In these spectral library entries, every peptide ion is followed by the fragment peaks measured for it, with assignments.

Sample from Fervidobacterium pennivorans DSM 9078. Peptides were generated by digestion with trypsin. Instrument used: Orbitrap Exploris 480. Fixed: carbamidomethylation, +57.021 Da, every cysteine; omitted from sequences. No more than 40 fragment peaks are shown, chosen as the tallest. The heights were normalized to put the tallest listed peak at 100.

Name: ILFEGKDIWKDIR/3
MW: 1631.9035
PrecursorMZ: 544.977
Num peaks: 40
120.081 94 immonium F
129.103 62
136.076 14
141.066 19
147.113 14
159.077 26
159.093 10 immonium W
175.119 19 y1
186.124 11 int GK
187.072 22
199.181 54 a2
226.566 7
227.176 20 b2
233.165 11
249.124 20 int FE-CO
276.156 6
277.119 15 int FE
288.204 100 y2
334.141 8
403.231 15 y3
423.225 8
442.241 11
513.279 20
531.326 10 y4
565.821 14 y9^2
577.264 6
621.338 7 y10-H2O^2
627.314 27
630.343 12 y10^2
690.348 6
703.877 29 y11^2
717.406 17 y5
756.359 20
760.420 13 y12^2
812.428 7
830.491 10 y6
903.426 21
945.516 22 y7
1119.551 12
1130.634 12 y9
Reliability: 0.99

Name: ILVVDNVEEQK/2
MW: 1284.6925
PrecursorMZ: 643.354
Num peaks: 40
120.081 15
129.102 31 y1-H2O
136.076 12
147.113 14 y1
171.149 16
172.072 6
183.149 10
185.165 12 int LV-CO
187.144 5
191.117 6
199.147 7
199.180 97 a2
213.160 10 int LV
217.133 6
226.559 7
227.175 100 b2
240.134 6
257.161 11 y2-H2O
258.145 8 y2-NH3
260.197 10
275.172 10 y2
285.156 29
326.243 17 b3
329.146 10 int VDN
359.265 6
384.224 16
386.203 10 y3-H2O
391.234 6
404.214 10 y3
428.212 6 int VVDN
533.256 18 y4
537.264 6
632.324 7 y5
746.368 17 y6
829.397 7
861.394 46 y7
960.463 58 y8
1059.531 60 y9
1074.524 6
1172.614 10 y10
Reliability: 0.99

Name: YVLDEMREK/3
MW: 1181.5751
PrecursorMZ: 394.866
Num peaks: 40
120.081 15
129.102 27 y1-H2O
130.086 9 y1-NH3
136.076 100 immonium Y
143.118 8
147.044 4
147.076 4
147.113 13 y1
159.092 4
161.074 8
175.119 8
183.112 4
185.165 11
187.144 7
189.087 10
201.123 8 int LD-CO
217.082 6 int DE-CO
226.538 6
226.569 5
229.118 7 int LD
235.144 27 a2
245.077 5 int DE
254.151 4
275.208 3
337.667 4 y5-H2O^2
401.287 9
404.185 7 y6^2
460.728 9 y7^2
514.371 5
563.297 9 y4
615.421 6
677.368 4
678.361 3
679.263 4
692.338 15 y5
779.431 6
790.346 4 y6-NH3
807.366 32 y6
809.359 4
920.451 4 y7
Reliability: 0.99

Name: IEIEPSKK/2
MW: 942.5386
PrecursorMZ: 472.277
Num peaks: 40
129.102 100 y1-H2O
130.086 8 y1-NH3
136.076 10
147.113 17 y1
155.081 6
167.092 4
173.092 6
175.119 18
195.088 7
197.129 4
215.139 52 a2
216.137 9
222.087 6
226.558 34
239.113 12
243.134 40 b2
244.166 17
258.145 5
274.187 6
275.207 5 y2
288.205 4
313.186 22 int PSK
327.190 6
343.207 4
403.231 5
406.730 5 y7-H2O^2
422.192 7
441.280 5 y4-H2O
459.293 46 y4
463.753 7
570.325 13 y5-H2O
588.330 10 y5
682.348 6
690.327 4
701.424 38 y6
702.413 10
706.318 8
810.444 5
812.446 9 y7-H2O
830.462 29 y7
Reliability: 0.99

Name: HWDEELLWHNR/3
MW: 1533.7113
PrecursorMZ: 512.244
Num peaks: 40
120.081 73
129.102 96
130.086 10
136.076 27
147.113 21
157.097 16
159.091 45 immonium W
175.119 12 y1
185.165 100
191.118 21
204.134 38
213.160 24
213.615 12 y3^2
219.112 12
226.118 11
226.543 28
244.130 12
270.182 10
289.161 9 y2
306.652 11 y4^2
324.146 20 b2
370.707 11
426.221 39 y3
525.278 11
568.213 11 b4
582.324 14
612.300 53 y4
659.868 10
660.367 20
669.402 10
690.380 10
691.386 20
692.390 22
697.256 27 b5
725.382 18 y5
740.409 14
805.425 22
810.340 21 b6
935.522 10
1049.548 18
Reliability: 0.99